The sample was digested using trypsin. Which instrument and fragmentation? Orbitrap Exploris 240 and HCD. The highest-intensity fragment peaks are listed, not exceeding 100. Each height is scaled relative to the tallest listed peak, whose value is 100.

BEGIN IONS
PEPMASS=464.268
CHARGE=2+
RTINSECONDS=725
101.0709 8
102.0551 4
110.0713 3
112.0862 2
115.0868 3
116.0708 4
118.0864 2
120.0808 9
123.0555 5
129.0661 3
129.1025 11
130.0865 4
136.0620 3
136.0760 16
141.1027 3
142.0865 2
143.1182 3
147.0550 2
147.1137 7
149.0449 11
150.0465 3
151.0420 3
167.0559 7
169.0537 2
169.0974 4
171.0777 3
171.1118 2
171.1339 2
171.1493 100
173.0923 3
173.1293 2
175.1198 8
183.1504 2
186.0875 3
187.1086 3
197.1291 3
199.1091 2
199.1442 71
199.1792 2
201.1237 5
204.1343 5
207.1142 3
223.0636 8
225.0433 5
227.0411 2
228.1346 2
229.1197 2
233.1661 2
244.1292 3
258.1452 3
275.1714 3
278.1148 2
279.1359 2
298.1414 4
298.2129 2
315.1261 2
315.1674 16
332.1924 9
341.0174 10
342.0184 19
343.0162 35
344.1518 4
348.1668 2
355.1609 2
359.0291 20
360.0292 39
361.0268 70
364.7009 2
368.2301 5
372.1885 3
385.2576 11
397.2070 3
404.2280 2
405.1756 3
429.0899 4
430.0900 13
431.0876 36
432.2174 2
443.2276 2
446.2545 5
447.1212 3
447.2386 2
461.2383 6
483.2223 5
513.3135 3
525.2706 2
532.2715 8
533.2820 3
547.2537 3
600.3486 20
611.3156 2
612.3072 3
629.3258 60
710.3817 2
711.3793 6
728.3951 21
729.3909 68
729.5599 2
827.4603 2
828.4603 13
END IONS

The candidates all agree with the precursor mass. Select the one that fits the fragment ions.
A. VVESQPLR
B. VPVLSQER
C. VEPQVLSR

Which one? A, VVESQPLR. How many b and y ions does each candidate match? 7 for A, 4 for B and 3 for C.

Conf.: high
Annotated peaks:
- 171.1493: a2
- 199.1442: b2
- 729.3909: y6
- 600.3486: y5
- 828.4603: y7
- 385.2576: y3
- 175.1198: y1
- 101.0709: imm(Q)
- 711.3793: y6-H2O
- 368.2301: y3-NH3
- 102.0551: imm(E)
- 397.2070: b4-H2O
- 513.3135: y4
- 112.0862: imm(R-NH3)
- 525.2706: b5-H2O
Apparently also in the isolation window: VVVPAEGQK [z=2] - y1 147.1137, y2 275.1714, b3 298.2129, y3 332.1924, y4 461.2383, y5 532.2715, y6 629.3258, y7 728.3951, y8 827.4603